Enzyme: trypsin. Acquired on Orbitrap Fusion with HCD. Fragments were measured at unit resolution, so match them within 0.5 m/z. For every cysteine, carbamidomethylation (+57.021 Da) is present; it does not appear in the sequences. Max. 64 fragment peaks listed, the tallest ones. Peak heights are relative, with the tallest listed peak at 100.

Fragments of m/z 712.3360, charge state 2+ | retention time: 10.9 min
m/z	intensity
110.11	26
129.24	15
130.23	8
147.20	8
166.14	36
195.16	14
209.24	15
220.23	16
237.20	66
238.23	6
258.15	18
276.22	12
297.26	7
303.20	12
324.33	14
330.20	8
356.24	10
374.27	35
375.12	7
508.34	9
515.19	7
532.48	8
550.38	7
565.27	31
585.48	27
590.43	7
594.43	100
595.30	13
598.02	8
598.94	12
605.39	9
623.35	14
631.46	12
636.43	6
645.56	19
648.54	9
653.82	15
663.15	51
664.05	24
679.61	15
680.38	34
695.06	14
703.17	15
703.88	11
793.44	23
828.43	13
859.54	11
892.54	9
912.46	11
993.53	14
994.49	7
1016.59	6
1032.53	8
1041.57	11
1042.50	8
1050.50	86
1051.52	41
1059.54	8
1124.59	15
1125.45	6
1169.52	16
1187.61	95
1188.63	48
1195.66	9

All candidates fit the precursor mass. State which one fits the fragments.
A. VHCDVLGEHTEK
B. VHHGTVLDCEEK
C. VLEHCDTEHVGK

Answer: B
Number of matched b and y ions: 7 for A, 16 for B and 3 for C.

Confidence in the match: 99%
Fragment ions: 594.43 is y10²⁺, 1187.61 is y10, 1050.50 is y9, 237.20 is b2, 663.15 is y11²⁺, 1188.63 is y10 13C, 1051.52 is y9 13C, 374.27 is b3, 680.38 is y5, 565.27 is y4, 585.48 is y10-H2O²⁺, 110.11 is imm. H, 793.44 is y6, 129.24 is y1-H2O, 209.24 is a2, 993.53 is y8, 276.22 is y2, 631.46 is b6, 859.54 is b8, 356.24 is b3-H2O, 892.54 is y7, 147.20 is y1, 1032.53 is y9-H2O, 375.12 is b3 13C, 994.49 is y8 13C